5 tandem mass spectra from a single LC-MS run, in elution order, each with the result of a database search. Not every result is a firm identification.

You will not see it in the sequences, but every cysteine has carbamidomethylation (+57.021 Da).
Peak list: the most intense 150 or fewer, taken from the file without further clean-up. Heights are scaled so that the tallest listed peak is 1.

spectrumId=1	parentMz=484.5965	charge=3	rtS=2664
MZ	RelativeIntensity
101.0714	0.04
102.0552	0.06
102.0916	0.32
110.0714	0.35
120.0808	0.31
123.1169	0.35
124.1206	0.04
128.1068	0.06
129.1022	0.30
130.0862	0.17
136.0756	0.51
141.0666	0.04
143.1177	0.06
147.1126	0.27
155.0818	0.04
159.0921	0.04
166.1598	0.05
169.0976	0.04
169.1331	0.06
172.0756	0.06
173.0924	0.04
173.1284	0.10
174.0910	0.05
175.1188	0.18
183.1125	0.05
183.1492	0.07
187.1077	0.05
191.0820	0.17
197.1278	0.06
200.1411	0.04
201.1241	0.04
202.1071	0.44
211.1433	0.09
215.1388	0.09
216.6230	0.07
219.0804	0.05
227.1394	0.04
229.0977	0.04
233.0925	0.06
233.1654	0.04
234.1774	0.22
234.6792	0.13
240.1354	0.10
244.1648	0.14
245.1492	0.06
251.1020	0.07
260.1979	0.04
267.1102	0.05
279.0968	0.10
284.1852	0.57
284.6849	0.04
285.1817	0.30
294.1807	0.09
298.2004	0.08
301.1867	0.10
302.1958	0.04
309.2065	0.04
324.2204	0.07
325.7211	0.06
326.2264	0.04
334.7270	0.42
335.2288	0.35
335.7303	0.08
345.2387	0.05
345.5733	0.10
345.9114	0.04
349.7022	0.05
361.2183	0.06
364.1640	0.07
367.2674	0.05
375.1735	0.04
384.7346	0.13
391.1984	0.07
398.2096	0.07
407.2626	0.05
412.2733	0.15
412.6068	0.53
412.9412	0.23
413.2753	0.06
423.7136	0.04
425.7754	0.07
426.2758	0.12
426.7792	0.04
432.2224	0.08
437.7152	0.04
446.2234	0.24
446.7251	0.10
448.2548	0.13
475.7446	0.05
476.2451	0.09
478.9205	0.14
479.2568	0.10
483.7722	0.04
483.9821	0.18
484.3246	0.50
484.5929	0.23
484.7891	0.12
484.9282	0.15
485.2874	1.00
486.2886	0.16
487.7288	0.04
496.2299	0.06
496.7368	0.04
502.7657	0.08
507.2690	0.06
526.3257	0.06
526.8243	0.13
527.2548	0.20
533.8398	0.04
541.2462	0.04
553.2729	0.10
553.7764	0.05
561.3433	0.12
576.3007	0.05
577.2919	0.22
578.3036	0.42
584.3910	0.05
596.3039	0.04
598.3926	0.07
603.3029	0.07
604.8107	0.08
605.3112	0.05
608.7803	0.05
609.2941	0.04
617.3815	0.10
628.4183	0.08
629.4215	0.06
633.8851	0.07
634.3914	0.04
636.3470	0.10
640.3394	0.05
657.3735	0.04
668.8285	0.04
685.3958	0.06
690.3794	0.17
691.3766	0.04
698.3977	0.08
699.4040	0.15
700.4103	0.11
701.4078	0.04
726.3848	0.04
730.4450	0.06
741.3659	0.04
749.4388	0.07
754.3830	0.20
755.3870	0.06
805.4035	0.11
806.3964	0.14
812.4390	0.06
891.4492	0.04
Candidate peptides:
1. (ac)-RAQEINHLFGPK 70%
2. none of these 30%
Explained peaks: 101.0714 = immonium Q, 102.0552 = immonium E, 110.0714 = immonium H, 120.0808 = immonium F, 129.1022 = y1-H2O, 130.0862 = y1-NH3, 147.1126 = y1, 227.1394 = y2-NH3, 244.1648 = y2, 301.1867 = y3, 349.7022 = y6²⁺, 398.2096 = b3, 437.7152 = b7-NH3²⁺, 446.2234 = b7²⁺, 446.7251 = b7²⁺ iso1, 448.2548 = y4, 478.9205 = p-NH3³⁺, 479.2568 = p-NH3³⁺ iso1, 484.5929 = p³⁺, 484.9282 = p³⁺ iso1, 502.7657 = b8²⁺, 527.2548 = b4, 561.3433 = y5, 576.3007 = b9²⁺, 604.8107 = b10²⁺, 605.3112 = b10²⁺ iso1, 640.3394 = b5, 698.3977 = y6, 726.3848 = p²⁺, 754.3830 = b6, 755.3870 = b6 iso1, 812.4390 = y7, 891.4492 = b7

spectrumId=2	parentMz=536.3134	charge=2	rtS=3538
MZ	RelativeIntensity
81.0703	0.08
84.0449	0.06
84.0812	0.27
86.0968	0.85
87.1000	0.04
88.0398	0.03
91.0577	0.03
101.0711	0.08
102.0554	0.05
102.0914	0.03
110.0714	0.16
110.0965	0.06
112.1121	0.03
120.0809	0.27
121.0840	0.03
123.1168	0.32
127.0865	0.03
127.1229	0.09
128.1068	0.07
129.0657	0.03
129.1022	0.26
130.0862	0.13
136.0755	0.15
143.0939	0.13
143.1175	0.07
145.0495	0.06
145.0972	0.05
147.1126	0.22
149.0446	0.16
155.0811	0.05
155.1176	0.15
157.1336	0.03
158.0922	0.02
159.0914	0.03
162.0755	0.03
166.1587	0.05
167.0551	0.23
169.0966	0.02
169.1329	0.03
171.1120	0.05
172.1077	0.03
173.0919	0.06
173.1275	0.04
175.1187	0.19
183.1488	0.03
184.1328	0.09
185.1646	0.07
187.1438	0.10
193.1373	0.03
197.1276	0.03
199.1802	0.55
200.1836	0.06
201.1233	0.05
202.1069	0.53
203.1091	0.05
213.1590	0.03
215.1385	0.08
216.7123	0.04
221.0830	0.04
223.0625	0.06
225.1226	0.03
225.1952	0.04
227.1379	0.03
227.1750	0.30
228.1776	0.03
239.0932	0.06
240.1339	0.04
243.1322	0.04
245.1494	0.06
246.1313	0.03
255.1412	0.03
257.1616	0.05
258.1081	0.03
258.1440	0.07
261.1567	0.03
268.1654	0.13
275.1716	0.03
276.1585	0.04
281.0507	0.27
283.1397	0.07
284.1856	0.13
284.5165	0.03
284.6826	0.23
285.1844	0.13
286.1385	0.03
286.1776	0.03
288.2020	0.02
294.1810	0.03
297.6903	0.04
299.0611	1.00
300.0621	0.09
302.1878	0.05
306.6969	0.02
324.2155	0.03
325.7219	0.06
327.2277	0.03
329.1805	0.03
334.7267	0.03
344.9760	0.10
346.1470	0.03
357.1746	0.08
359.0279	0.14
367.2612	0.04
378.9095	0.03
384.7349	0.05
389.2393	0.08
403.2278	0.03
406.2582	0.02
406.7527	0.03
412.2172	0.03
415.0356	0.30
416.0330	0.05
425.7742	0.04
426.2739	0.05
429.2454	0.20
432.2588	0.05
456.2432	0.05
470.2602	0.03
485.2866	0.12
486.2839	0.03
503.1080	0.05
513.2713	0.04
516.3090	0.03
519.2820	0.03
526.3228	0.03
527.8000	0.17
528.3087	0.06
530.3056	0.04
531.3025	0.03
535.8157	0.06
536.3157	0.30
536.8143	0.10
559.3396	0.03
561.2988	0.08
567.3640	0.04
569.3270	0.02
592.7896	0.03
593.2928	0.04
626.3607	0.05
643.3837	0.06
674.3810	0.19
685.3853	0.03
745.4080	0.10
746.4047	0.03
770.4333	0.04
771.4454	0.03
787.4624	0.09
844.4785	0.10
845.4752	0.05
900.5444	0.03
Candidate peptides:
1. (+26)-KFVEIPGQK 25%
2. none of these 75%
Explained peaks: 84.0449 = immonium E-H2O, 84.0812 = immonium K-NH3, 86.0968 = immonium L/I, 87.1000 = immonium L/I iso1, 101.0711 = immonium Q, 102.0554 = immonium E, 120.0809 = immonium F, 121.0840 = immonium F iso1, 127.1229 = a1, 129.1022 = y1-H2O, 130.0862 = y1-NH3, 147.1126 = y1, 155.1176 = b1, 257.1616 = y2-H2O, 258.1440 = y2-NH3, 268.1654 = int IPG, 275.1716 = y2, 283.1397 = int PGQ, 302.1878 = b2, 412.2172 = y4-NH3, 429.2454 = y4, 513.2713 = b4-NH3, 527.8000 = p-NH3²⁺, 530.3056 = b4, 536.3157 = p²⁺, 536.8143 = p²⁺ iso1, 626.3607 = b5-NH3, 643.3837 = b5, 770.4333 = y7

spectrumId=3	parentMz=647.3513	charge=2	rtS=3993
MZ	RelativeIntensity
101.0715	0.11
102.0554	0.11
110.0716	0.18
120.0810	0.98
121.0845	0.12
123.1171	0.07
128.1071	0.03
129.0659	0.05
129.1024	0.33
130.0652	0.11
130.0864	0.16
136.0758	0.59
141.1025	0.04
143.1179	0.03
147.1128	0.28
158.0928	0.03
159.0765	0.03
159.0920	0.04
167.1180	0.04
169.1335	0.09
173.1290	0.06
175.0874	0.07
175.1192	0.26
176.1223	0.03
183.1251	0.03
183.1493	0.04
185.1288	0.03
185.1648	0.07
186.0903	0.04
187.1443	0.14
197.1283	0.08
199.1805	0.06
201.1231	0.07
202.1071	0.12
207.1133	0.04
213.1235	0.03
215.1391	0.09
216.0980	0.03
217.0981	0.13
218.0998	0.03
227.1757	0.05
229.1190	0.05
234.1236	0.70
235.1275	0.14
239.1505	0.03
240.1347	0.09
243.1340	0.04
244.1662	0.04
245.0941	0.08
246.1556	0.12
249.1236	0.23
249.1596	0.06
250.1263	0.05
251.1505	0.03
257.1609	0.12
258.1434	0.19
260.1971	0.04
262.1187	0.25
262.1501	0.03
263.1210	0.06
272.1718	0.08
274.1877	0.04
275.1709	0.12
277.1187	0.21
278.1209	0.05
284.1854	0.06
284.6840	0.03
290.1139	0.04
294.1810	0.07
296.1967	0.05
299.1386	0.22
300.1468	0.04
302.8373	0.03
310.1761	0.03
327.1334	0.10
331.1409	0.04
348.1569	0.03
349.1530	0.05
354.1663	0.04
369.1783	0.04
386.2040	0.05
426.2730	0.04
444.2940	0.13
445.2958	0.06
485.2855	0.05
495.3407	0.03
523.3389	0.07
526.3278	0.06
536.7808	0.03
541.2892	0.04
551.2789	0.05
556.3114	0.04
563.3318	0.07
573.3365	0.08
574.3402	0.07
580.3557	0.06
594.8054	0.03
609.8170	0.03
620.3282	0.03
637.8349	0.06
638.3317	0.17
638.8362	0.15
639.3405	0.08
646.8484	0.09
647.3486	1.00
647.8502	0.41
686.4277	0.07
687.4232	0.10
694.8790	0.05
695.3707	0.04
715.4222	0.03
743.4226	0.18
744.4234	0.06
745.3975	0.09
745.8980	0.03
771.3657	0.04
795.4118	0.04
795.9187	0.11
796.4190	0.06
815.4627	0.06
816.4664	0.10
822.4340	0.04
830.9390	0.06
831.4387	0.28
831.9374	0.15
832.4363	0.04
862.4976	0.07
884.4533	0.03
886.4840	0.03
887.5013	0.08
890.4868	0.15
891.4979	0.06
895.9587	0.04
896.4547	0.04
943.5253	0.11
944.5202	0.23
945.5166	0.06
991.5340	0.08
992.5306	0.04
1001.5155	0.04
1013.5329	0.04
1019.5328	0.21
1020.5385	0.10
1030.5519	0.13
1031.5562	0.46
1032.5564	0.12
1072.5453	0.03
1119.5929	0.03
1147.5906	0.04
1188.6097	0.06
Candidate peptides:
1. (+26)-RNIIGYFEQK 60%
2. none of these 40%
Explained peaks: 101.0715 = immonium Q, 102.0554 = immonium E, 120.0810 = immonium F, 121.0845 = immonium F iso1, 129.1024 = y1-H2O, 130.0864 = y1-NH3, 136.0758 = immonium Y, 147.1128 = y1, 183.1251 = b1, 257.1609 = y2-H2O, 258.1434 = y2-NH3, 275.1709 = y2, 386.2040 = y3-H2O, 495.3407 = a4, 523.3389 = b4, 551.2789 = y4, 563.3318 = b5-NH3, 580.3557 = b5, 647.3486 = p²⁺, 647.8502 = p²⁺ iso1, 715.4222 = a6, 743.4226 = b6, 744.4234 = b6 iso1, 771.3657 = y6, 862.4976 = a7, 884.4533 = y7, 890.4868 = b7, 891.4979 = b7 iso1, 991.5340 = a8, 992.5306 = a8 iso1, 1001.5155 = b8-H2O, 1019.5328 = b8, 1020.5385 = b8 iso1, 1119.5929 = a9, 1147.5906 = b9

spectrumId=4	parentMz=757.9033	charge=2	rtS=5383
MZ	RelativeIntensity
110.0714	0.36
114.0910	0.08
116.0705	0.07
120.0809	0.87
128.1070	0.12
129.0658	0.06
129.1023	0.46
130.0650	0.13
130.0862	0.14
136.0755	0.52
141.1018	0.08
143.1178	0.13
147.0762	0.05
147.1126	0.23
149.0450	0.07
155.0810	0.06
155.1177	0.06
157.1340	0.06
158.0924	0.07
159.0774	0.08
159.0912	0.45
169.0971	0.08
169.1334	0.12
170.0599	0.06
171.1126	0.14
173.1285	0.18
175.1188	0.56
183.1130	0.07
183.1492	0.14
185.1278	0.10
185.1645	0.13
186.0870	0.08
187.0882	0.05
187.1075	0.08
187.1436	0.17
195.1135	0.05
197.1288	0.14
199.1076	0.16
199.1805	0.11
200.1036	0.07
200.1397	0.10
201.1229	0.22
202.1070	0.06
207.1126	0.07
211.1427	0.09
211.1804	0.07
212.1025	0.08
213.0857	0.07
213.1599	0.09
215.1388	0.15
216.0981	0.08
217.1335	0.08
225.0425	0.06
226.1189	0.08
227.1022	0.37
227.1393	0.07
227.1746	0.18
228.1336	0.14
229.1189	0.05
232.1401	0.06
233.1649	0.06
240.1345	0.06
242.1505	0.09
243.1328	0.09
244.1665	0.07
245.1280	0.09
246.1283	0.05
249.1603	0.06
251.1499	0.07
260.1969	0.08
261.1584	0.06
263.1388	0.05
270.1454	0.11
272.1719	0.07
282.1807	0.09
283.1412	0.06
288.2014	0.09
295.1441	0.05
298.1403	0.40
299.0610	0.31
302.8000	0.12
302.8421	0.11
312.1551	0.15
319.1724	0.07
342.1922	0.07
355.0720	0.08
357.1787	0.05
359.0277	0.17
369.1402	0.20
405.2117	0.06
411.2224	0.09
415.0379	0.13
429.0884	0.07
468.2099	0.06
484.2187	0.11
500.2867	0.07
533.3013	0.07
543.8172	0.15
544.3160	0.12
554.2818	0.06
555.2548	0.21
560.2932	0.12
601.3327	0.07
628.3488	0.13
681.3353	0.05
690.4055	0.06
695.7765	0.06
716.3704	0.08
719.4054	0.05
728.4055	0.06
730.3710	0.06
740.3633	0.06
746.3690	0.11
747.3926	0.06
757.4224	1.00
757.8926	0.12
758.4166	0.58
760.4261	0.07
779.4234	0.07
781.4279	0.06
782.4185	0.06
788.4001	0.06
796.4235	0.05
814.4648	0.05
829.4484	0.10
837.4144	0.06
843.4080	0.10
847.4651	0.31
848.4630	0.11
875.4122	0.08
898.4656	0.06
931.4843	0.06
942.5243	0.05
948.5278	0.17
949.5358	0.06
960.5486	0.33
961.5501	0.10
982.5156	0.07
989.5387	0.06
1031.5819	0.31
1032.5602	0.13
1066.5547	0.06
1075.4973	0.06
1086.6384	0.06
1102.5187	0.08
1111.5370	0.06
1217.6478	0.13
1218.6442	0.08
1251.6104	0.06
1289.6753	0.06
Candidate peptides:
1. (+26)-EAAWAISNLTISGR 90%
Mods: an acetaldehyde adduct on the N-terminus
Explained peaks: 158.0924 = y1-NH3, 159.0912 = immonium W, 175.1188 = y1, 199.1076 = a2, 227.1022 = b2, 232.1401 = y2, 270.1454 = a3, 298.1403 = b3, 319.1724 = y3, 484.2187 = b4, 533.3013 = y5, 555.2548 = b5, 760.4261 = y7, 829.4484 = y8-H2O, 847.4651 = y8, 848.4630 = y8 iso1, 942.5243 = y9-H2O, 960.5486 = y9, 961.5501 = y9 iso1, 1031.5819 = y10, 1217.6478 = y11, 1218.6442 = y11 iso1

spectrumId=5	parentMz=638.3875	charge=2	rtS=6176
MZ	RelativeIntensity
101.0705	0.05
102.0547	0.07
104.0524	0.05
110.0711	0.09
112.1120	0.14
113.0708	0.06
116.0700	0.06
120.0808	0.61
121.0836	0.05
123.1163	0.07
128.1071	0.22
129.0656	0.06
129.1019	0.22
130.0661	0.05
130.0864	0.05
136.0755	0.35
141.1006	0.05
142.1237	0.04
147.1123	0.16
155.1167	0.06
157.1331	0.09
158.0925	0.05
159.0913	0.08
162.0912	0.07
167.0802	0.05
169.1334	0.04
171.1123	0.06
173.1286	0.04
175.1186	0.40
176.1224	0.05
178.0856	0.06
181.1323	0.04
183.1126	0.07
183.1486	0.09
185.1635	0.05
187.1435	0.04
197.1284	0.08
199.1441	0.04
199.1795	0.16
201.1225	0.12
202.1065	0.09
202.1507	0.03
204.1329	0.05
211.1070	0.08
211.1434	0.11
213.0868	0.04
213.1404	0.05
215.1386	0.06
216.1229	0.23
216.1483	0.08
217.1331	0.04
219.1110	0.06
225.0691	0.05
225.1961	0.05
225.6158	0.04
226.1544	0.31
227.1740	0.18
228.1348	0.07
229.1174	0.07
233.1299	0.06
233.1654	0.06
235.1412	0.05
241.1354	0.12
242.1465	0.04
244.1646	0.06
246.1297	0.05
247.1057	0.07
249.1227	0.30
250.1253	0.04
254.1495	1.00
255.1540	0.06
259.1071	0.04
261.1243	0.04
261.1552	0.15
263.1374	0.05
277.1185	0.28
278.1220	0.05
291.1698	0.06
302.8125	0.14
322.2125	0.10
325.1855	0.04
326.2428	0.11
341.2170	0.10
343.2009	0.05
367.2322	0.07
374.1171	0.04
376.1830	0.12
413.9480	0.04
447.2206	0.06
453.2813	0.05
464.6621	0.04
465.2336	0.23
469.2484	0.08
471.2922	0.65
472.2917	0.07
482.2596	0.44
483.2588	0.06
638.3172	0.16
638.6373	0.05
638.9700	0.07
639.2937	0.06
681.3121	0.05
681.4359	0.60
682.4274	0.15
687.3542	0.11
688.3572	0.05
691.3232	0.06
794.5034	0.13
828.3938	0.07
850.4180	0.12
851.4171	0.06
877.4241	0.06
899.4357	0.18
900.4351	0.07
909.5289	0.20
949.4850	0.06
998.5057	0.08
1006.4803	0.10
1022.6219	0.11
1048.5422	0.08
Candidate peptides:
1. (+26)-INIDIPLPLGGK 90%
Mods: an acetaldehyde adduct on the N-terminus
Explained peaks: 112.1120 = a1, 129.1019 = y1-H2O, 130.0864 = y1-NH3, 147.1123 = y1, 204.1329 = y2, 226.1544 = a2, 228.1348 = int LGG, 254.1495 = b2, 255.1540 = b2 iso1, 261.1552 = y3, 325.1855 = int PLGG, 341.2170 = y7²⁺, 367.2322 = b3, 465.2336 = b4-NH3, 471.2922 = y5, 472.2917 = y5 iso1, 482.2596 = b4, 483.2588 = b4 iso1, 794.5034 = y8, 909.5289 = y9, 1022.6219 = y10

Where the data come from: Material from Mus musculus was analysed. Sample conditions: strain: C57BL/6; material: jejunum enterocytes. Proteolysis was carried out with trypsin. The peptide ions were fragmented by HCD.